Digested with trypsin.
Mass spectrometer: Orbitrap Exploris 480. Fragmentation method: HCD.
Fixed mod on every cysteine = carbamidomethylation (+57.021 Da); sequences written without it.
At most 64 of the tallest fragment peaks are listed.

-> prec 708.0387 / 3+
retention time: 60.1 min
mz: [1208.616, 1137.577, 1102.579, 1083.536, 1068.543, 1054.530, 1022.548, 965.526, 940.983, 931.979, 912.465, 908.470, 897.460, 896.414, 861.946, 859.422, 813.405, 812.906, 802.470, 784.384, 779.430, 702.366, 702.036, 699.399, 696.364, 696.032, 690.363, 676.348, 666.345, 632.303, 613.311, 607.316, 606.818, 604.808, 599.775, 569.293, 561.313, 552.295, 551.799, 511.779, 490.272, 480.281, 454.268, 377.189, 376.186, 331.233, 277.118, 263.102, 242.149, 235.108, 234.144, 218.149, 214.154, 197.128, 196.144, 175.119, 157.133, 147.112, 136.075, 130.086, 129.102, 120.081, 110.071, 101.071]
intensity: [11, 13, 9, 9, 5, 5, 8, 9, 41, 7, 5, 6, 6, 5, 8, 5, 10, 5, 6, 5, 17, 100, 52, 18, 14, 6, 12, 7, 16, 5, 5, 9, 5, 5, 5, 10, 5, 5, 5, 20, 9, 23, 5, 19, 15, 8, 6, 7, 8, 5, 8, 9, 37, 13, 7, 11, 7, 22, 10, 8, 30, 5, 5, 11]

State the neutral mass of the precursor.
Applying (m/z − 1.00728) × 3 yields 2121.094 Da.

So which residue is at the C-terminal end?
Lysine, K.

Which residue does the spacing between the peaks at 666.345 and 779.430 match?
The difference is 113.085, which corresponds to leucine or isoleucine (L/I), residue mass 113.084.

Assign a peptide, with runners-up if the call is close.
QIGTGDKTIAN(+0.98)DKLADYGLK (near certain, 99%)

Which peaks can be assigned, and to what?
702.37: p-NH3+++, 702.04: p-H2O+++, 940.98: y18++, 214.15: a2+, 129.10: y1-H2O+, 480.28: y4+, 147.11: y1+, 511.78: y9++, 779.43: y7+, 666.35: y6+, 1137.58: y10+, 1208.62: y11+, 101.07: a1+, 569.29: y10++, 136.08: imm Y, 813.41: b16-NH3++, 1083.54: b11-NH3+, 242.15: b2+, 130.09: y1-NH3+, 1022.55: y9+, 861.95: y16++, 897.46: b9-NH3+, 784.38: b8-NH3+, 604.81: y11++, 454.27: y8++, 812.91: b16-H2O++, 912.47: y17++, 599.78: b12-NH3++

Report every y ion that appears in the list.
y1, y4, y6, y7, y8, y9, y10, y11, y16, y17 and y18.

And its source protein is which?
DUF4988 domain-containing protein (DWX27_08200, A0A412P9Z9, Bacteroides intestinalis), residues 416 to 435 (not unique: other genes encoding it, 2).